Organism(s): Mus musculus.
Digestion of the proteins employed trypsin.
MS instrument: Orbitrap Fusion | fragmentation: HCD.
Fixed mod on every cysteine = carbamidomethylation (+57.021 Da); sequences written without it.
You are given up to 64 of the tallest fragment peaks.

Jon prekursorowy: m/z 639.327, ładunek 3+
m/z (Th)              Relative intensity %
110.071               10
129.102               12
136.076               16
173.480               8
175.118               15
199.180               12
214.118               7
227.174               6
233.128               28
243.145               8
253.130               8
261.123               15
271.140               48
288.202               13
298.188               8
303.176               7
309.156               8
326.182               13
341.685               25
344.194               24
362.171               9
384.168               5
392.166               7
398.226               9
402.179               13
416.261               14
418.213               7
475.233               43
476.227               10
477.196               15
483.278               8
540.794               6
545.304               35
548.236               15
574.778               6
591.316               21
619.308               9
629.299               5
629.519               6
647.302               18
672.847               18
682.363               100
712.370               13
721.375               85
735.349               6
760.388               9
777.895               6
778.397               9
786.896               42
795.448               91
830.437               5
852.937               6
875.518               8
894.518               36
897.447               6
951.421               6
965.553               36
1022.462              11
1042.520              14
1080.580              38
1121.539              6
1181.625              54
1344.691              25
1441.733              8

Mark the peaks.
175.118 (y1); 303.176 (y2); 416.261 (y3); 545.304 (y4); 682.363 (y5); 341.685 (y5++); 795.448 (y6); 398.226 (y6++); 894.518 (y7); 965.553 (y8); 483.278 (y8++); 1080.580 (y9); 540.794 (y9++); 1181.625 (y10); 591.316 (y10++); 1344.691 (y11); 672.847 (y11++); 1441.733 (y12); 721.375 (y12++); 786.896 (y13++); 344.194 (b2); 475.233 (b3); 735.349 (b5); 951.421 (b7); 1022.462 (b8); 1121.539 (b9); 712.370 (y12-H2O++); 777.895 (y13-H2O++); 326.182 (b2-H2O); 233.128 (int(PY-CO)); 261.123 (int(PY)); 362.171 (int(PYT)); 392.166 (int(MPY)); 477.196 (int(PYTD)); 548.236 (int(PYTDA)); 647.302 (int(PYTDAV)); 110.071 (immonium H); 136.076 (immonium Y); 778.397 (y13-H2O++ M+1)

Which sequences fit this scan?
TK[GG]MPYTDAVIHEIQR
Assignment confidence: near certain